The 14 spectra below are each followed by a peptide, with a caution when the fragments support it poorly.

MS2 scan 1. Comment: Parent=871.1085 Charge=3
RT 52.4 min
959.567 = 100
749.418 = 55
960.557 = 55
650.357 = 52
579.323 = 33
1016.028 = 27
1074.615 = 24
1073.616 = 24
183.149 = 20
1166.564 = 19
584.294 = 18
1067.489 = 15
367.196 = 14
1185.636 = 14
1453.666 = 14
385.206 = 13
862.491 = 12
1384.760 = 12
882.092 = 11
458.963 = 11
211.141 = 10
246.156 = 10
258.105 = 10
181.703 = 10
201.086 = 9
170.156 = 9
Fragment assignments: 246.16 [y2], 579.32 [y5], 650.36 [y6], 749.42 [y7], 959.57 [y9], 1073.62 [y10], 201.09 [b2], 385.21 [b4], 584.29 [b6], 1067.49 [b11], 1166.56 [b12], 367.20 [b4-H2O], 183.15 [int. PI-CO], 211.14 [int. PI], 258.11 [int. EQ], 1074.62 [y10 M+1]
Interpretation: EALAAQGDDPVVDEQNPIVAGYLAR
Confidence in the match: 90%
Alternative assignments: -
Mass error: +4.3 ppm | Cleavages seen: 11 of 24 | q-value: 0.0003 | Protein match: SAP domain-containing protein (acin-1, P91156) | Protein's organism: Caenorhabditis elegans

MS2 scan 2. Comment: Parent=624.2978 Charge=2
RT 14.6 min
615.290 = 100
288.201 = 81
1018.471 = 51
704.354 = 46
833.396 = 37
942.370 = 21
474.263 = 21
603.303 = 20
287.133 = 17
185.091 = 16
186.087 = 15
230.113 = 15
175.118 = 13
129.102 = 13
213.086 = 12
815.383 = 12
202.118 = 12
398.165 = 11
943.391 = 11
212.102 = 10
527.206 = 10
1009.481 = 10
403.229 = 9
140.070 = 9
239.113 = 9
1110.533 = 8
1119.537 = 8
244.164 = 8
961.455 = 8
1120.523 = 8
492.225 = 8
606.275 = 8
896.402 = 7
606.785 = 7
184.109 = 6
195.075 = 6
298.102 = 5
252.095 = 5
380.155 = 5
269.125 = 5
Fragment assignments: 175.12 [y1], 288.20 [y2], 403.23 [y3], 474.26 [y4], 603.30 [y5], 704.35 [y6], 833.40 [y7], 961.46 [y8], 1018.47 [y9], 1119.54 [y10], 230.11 [b2], 287.13 [b3], 815.38 [y7-H2O], 212.10 [b2-H2O], 213.09 [b2-NH3], 269.13 [b3-H2O], 398.17 [b4-NH3], 527.21 [b5-NH3], 942.37 [b9-H2O], 202.12 [a2], 615.29 [precursor-H2O 2+], 186.09 [int. GQ]
Interpretation: QTGQETEADLR
Confidence in the match: 99%
Alternative assignments: -
Mass error: +1.7 ppm | Cleavages seen: 10 of 10 | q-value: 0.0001 | Protein match: Spliceosome-associated protein CWC15 homolog (cwc-15, O45766) | Protein's organism: Caenorhabditis elegans

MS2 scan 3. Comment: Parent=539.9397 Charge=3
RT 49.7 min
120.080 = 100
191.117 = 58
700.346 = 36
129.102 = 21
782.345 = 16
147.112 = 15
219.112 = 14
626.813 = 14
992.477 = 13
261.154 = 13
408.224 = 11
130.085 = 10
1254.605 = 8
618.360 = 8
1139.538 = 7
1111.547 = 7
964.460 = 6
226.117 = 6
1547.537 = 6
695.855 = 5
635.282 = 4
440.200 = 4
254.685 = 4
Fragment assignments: 147.11 [y1], 261.15 [y2], 408.22 [y3], 618.36 [y5], 626.81 [y10 2+], 700.35 [y11 2+], 219.11 [b2], 129.10 [y1-H2O], 130.09 [y1-NH3], 191.12 [a2], 120.08 [immonium F]
Interpretation: AFFSDRFEPIFNK
Confidence in the match: 99%
Alternative assignments: -
Mass error: -0.9 ppm | Cleavages seen: 6 of 12 | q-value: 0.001 | Protein match: ZZ-type domain-containing protein (gldi-4, Q17746) | Protein's organism: Caenorhabditis elegans

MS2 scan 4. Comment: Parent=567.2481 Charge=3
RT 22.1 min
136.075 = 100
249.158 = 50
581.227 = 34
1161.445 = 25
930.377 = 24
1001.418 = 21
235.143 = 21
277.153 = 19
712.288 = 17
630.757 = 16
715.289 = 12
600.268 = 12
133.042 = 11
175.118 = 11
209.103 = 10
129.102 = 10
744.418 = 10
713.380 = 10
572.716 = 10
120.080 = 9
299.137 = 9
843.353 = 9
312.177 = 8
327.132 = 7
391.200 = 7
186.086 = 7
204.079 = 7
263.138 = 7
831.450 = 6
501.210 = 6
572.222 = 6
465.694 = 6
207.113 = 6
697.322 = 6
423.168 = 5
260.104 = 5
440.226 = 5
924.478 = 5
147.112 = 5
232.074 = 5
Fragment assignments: 175.12 [y1], 312.18 [y2], 600.27 [y4], 715.29 [y5], 843.35 [y6], 930.38 [y7], 465.69 [y7 2+], 1001.42 [y8], 501.21 [y8 2+], 1161.45 [y9], 581.23 [y9 2+], 630.76 [y10 2+], 712.29 [y11 2+], 277.15 [b2], 572.22 [y9-H2O 2+], 572.72 [y9-NH3 2+], 249.16 [a2], 204.08 [int. C[+57.0215]A-CO], 232.07 [int. C[+57.0215]A], 235.14 [int. YV-CO], 260.10 [int. VC[+57.0215]], 263.14 [int. YV], 299.14 [int. YY-CO], 327.13 [int. YY], 423.17 [int. YVC[+57.0215]], 133.04 [immonium C(cam)], 136.08 [immonium Y]
Interpretation: LYYVC[+57.0215]ASQDC[+57.0215]QHR
Confidence in the match: 99%
Alternative assignments: -
Mass error: -1.1 ppm | Cleavages seen: 10 of 12 | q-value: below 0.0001 | Protein match: DNA-directed RNA polymerase II subunit rpb-9 (rpb-9, Q965S0) | Protein's organism: Caenorhabditis elegans

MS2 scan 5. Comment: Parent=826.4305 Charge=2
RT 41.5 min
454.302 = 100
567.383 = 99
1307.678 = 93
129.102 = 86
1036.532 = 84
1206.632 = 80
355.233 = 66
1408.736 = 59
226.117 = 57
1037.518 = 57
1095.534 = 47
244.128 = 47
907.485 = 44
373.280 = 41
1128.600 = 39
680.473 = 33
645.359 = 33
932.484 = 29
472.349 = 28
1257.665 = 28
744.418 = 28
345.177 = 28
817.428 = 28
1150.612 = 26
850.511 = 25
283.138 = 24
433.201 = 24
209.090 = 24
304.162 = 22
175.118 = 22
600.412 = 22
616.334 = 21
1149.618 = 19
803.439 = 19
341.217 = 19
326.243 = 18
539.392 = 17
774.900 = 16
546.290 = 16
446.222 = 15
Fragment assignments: 175.12 [y1], 304.16 [y2], 433.20 [y3], 546.29 [y4], 645.36 [y5], 744.42 [y6], 907.49 [y7], 1036.53 [y8], 1149.62 [y9], 1206.63 [y10], 1307.68 [y11], 1408.74 [y12], 244.13 [b2], 345.18 [b3], 446.22 [b4], 616.33 [b6], 226.12 [b2-H2O], 817.43 [precursor-H2O 2+], 1150.61 [y9 M+1]
Interpretation: DKTTGIEYVVLEER
Confidence in the match: 99%
Alternative assignments: -
Mass error: -0.0 ppm | Cleavages seen: 12 of 13 | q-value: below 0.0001 | Protein match: Isoleucine--tRNA ligase, cytoplasmic (iars-1, Q21926) | Protein's organism: Caenorhabditis elegans

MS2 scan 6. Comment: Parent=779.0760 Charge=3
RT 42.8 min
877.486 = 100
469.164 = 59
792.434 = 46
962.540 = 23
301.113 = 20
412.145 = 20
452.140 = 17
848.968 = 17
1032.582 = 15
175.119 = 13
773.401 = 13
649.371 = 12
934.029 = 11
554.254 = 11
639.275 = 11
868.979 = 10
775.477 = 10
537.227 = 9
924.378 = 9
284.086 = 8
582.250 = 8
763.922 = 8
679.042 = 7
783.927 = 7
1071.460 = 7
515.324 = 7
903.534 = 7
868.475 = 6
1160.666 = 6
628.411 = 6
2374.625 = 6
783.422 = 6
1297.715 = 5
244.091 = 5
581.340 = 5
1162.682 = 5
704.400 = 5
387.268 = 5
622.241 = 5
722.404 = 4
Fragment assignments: 175.12 [y1], 387.27 [y3], 515.32 [y4], 628.41 [y5], 775.48 [y6], 903.53 [y7], 1032.58 [y8], 1160.67 [y9], 1297.72 [y10], 649.37 [y10 2+], 763.92 [y12 2+], 792.43 [y13 2+], 848.97 [y14 2+], 877.49 [y15 2+], 934.03 [y16 2+], 962.54 [y17 2+], 284.09 [b3], 412.15 [b4], 469.16 [b5], 582.25 [b6], 639.28 [b7], 704.40 [y11-H2O 2+], 783.42 [y13-H2O 2+], 783.93 [y13-NH3 2+], 868.48 [y15-H2O 2+], 868.98 [y15-NH3 2+], 452.14 [b5-NH3], 622.24 [b7-NH3], 554.25 [a6], 773.40 [precursor-NH3 3+], 244.09 [int. DQ], 301.11 [int. GDQ]
Interpretation: [-17.0265]-QGDQGIGIGTQHKEQFIQIVR
Confidence in the match: 99%
Alternative assignments: -
Mass error: -0.8 ppm | Cleavages seen: 16 of 20 | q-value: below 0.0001

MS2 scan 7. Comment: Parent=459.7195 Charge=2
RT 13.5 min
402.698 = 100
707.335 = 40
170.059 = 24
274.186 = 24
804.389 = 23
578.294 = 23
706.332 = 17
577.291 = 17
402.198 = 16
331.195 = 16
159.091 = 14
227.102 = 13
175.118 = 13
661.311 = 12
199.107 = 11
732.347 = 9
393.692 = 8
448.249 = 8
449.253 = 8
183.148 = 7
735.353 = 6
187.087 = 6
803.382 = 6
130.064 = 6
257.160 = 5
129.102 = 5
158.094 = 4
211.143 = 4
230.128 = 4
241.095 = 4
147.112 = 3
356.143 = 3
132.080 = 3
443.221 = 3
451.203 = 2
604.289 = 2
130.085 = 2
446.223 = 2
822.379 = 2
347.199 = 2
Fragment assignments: 147.11 [y1], 331.20 [y3], 446.22 [y4], 604.29 [y6], 661.31 [y7], 732.35 [y8], 129.10 [y1-H2O], 130.09 [y1-NH3], 230.13 [a2], 451.20 [precursor-NH3 2+], 159.09 [immonium W]
Interpretation: WAGASDPSK
Confidence in the match: 90%
Alternative assignments: -
Mass error: +0.2 ppm | Cleavages seen: 6 of 8 | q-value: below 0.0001 | Protein match: Ubiquitin-like-conjugating enzyme ATG3 (atg-3, Q9N369) | Protein's organism: Caenorhabditis elegans

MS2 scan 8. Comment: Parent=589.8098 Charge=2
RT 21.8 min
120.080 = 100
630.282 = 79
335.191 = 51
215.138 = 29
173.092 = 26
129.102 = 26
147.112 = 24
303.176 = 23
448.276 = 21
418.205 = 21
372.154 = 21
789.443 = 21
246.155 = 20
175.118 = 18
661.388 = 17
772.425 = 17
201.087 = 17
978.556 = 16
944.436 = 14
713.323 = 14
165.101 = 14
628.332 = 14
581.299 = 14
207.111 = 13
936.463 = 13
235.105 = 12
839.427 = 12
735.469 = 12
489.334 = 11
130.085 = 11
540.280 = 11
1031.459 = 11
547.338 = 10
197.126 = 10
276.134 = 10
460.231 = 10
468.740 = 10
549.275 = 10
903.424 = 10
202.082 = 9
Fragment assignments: 147.11 [y1], 335.19 [y3], 448.28 [y4], 547.34 [y5], 661.39 [y6], 789.44 [y7], 468.74 [y8 2+], 129.10 [y1-H2O], 130.09 [y1-NH3], 772.43 [y7-NH3], 460.23 [y8-NH3 2+], 372.15 [b3-H2O], 713.32 [b6-H2O], 215.14 [a2], 581.30 [precursor-NH3 2+]
Interpretation: ELM[+15.9949]QNVISTK
Confidence in the match: 99%
Alternative assignments: -
Mass error: +3.2 ppm | Cleavages seen: 7 of 9 | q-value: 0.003 | Protein match: CCR4-NOT transcription complex subunit let-711 (let-711, Q20937) | Protein's organism: Caenorhabditis elegans

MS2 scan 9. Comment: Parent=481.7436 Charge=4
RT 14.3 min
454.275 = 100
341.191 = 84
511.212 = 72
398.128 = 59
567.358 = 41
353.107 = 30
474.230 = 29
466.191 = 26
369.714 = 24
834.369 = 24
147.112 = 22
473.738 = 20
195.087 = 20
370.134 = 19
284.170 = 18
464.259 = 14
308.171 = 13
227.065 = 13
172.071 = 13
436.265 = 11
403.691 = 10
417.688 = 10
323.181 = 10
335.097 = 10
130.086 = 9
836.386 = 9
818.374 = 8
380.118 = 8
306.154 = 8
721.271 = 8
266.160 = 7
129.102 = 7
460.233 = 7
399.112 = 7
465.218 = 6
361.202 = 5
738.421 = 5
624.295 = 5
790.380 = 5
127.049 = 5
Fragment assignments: 147.11 [y1], 308.17 [y5 2+], 129.10 [y1-H2O], 130.09 [y1-NH3]
Interpretation: HLNHSTIVYEDPNKEK
Confidence in the match: 55%
Alternative assignments: anything else (45%)

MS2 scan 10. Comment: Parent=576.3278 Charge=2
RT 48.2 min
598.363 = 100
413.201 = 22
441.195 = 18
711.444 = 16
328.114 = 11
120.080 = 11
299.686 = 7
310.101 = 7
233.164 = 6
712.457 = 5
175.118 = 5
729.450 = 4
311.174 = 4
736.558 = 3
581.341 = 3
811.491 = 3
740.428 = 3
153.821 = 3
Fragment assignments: 175.12 [y1], 598.36 [y6], 299.69 [y6 2+], 711.44 [y7], 328.11 [b3], 441.20 [b4], 581.34 [y6-NH3], 310.10 [b3-H2O], 413.20 [a4]
Interpretation: [-17.0265]-QSEILPAAAIR
Confidence in the match: 90%
Alternative assignments: -
Mass error: +5.6 ppm | Cleavages seen: 4 of 10 | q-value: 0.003 | Protein match: DIOX_N domain-containing protein (lin-40, O61907) | Protein's organism: Caenorhabditis elegans

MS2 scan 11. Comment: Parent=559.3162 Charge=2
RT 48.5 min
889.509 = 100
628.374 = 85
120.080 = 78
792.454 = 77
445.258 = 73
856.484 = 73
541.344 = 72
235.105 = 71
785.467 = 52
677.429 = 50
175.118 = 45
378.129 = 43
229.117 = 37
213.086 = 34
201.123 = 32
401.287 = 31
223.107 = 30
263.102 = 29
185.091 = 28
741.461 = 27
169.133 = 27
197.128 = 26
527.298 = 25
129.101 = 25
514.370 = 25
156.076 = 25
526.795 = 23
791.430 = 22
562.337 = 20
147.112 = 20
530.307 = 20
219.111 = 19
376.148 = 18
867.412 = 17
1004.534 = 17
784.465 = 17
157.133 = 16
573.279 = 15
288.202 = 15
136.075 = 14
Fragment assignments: 175.12 [y1], 288.20 [y2], 401.29 [y3], 514.37 [y4], 677.43 [y5], 792.45 [y6], 889.51 [y7], 445.26 [y7 2+], 1004.53 [y8], 229.12 [b2], 201.12 [a2], 376.15 [int. PDY], 136.08 [immonium Y]
Interpretation: IDPDYLLIR
Confidence in the match: 99%
Alternative assignments: -
Mass error: -0.1 ppm | Cleavages seen: 8 of 8 | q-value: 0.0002 | Protein match: Transcription initiation factor TFIID subunit 2 (taf-2, Q9TYN3) | Protein's organism: Caenorhabditis elegans

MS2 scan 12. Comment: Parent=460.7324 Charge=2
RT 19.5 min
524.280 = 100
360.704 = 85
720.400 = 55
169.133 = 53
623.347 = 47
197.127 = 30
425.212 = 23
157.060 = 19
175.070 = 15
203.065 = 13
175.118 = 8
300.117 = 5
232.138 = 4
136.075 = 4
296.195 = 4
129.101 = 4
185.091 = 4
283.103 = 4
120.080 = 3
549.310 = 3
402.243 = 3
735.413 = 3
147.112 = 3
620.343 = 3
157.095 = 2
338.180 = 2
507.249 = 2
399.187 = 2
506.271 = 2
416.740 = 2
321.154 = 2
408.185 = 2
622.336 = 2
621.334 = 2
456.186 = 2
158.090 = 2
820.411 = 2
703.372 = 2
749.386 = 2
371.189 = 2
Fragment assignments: 175.12 [y1], 402.24 [y3], 549.31 [y4], 620.34 [y5], 158.09 [y1-NH3], 283.10 [b3-H2O], 120.08 [immonium F]
Interpretation: EGNAFQVR
Confidence in the match: 90%
Alternative assignments: -
Mass error: -1.0 ppm | Cleavages seen: 4 of 7 | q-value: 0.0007 | Protein match: Integrin-linked protein kinase homolog pat-4 (pat-4, Q9TZC4) | Protein's organism: Caenorhabditis elegans

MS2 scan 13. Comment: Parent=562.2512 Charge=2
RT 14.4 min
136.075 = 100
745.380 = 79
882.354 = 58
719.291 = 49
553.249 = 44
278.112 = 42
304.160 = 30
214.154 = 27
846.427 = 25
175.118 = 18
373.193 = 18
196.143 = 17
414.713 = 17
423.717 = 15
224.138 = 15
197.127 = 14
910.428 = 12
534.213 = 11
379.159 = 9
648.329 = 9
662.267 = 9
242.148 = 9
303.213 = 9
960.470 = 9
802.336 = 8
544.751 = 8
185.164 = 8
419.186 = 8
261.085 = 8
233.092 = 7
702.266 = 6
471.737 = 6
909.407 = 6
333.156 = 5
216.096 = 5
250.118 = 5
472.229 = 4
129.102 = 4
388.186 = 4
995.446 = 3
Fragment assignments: 175.12 [y1], 304.16 [y2], 419.19 [y3], 534.21 [y4], 662.27 [y5], 719.29 [y6], 882.35 [y7], 995.45 [y8], 242.15 [b2], 702.27 [y6-NH3], 224.14 [b2-H2O], 388.19 [b3-NH3], 802.34 [b7-H2O], 214.15 [a2], 553.25 [precursor-H2O 2+], 136.08 [immonium Y]
Interpretation: QLYGQDDER
Confidence in the match: 90%
Alternative assignments: -
Mass error: -5.6 ppm | Cleavages seen: 8 of 8 | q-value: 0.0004 | Protein match: Prion-like (glutamine/asparagine-rich) domain bearing protein pqn-59 (pqn-59, O61708) | Protein's organism: Caenorhabditis elegans

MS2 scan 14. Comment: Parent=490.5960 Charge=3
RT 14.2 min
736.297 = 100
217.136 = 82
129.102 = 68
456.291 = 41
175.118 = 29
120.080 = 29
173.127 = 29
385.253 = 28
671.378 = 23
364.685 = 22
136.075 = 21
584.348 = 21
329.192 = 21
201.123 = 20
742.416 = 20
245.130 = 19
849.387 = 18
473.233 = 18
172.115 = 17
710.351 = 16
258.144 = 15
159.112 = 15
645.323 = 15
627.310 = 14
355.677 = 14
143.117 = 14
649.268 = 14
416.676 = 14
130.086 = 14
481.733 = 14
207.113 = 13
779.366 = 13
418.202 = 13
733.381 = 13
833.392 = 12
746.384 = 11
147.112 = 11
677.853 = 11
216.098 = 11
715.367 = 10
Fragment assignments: 175.12 [y1], 385.25 [y3], 456.29 [y4], 584.35 [y5], 671.38 [y6], 742.42 [y7], 627.31 [b6], 364.69 [b7 2+], 710.35 [b7-H2O], 355.68 [b7-H2O 2+]
Interpretation: KNEPSATASQAPIR
Confidence in the match: 99%
Alternative assignments: -
Mass error: +1.9 ppm | Cleavages seen: 7 of 13 | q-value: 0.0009 | Protein match: ABC transporter domain-containing protein (abcf-3, Q20306) | Protein's organism: Caenorhabditis elegans

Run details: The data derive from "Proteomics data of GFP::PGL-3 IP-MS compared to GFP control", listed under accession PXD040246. Sample organism: Caenorhabditis elegans. Experimental condition: material: embryos; treatment: heat stress (26 °C); extract: GFP-Trap immunoprecipitation. Digestion protease: trypsin. Instrument: Orbitrap Exploris 480 (fragmentation by HCD).